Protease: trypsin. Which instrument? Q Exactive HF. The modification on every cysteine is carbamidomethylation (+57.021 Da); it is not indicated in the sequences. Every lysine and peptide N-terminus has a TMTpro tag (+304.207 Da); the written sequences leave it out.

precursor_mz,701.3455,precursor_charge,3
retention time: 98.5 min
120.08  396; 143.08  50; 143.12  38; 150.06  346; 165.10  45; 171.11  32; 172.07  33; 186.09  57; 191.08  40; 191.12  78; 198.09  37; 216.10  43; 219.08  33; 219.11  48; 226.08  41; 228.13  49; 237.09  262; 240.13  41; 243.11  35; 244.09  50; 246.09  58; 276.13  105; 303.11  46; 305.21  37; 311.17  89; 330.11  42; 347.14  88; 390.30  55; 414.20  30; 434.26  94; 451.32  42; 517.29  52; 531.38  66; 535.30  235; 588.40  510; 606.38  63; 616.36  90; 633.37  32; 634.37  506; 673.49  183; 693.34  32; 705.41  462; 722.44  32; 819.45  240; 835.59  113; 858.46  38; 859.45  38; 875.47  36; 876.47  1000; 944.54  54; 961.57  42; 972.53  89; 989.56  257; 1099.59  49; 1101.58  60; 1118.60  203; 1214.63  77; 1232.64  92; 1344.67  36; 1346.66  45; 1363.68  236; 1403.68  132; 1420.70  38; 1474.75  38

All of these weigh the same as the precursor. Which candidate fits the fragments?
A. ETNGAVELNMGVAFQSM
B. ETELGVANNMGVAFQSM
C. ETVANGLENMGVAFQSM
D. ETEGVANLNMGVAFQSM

C, peptide ETVANGLENMGVAFQSM. A count of matched b and y ions gives 9 for A, 8 for B, 13 for C and 8 for D.

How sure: 0.99
Fragment assignments:
m/z 150.06: y1 +M
m/z 237.09: y2 +S
m/z 434.26: b1 +E
m/z 535.30: b2 +T
m/z 634.37: b3 +V
m/z 705.41: b4 +A
m/z 819.45: b5 +N
m/z 876.47: b6 +G
m/z 989.56: b7 +L
m/z 1118.60: b8 +E
m/z 1232.64: b9 +N
m/z 1363.68: b10 +M
m/z 1420.70: b11 +G
m/z 219.08: y2-H2O
m/z 347.14: y3-H2O
m/z 517.29: b2-H2O
m/z 616.36: b3-H2O
m/z 858.46: b6-H2O
m/z 859.45: b6-NH3
m/z 972.53: b7-NH3
m/z 1101.58: b8-NH3
m/z 1214.63: b9-H2O
m/z 1346.66: b10-NH3
m/z 1403.68: b11-NH3
m/z 606.38: a3
m/z 961.57: a7
m/z 143.12: internal-VA-CO
m/z 171.11: internal-VA
m/z 172.07: internal-NG
m/z 186.09: internal-AN
m/z 191.12: internal-AF-CO
m/z 198.09: internal-QS-H2O
m/z 216.10: internal-QS
m/z 219.11: internal-AF
m/z 226.08: internal-EN-H2O
m/z 228.13: internal-GVA
m/z 243.11: internal-ANG
m/z 244.09: internal-EN
m/z 246.09: internal-NM
m/z 276.13: internal-FQ
m/z 303.11: internal-NMG
m/z 414.20: internal-NGLE
m/z 120.08: F immonium
m/z 305.21: cleaved tag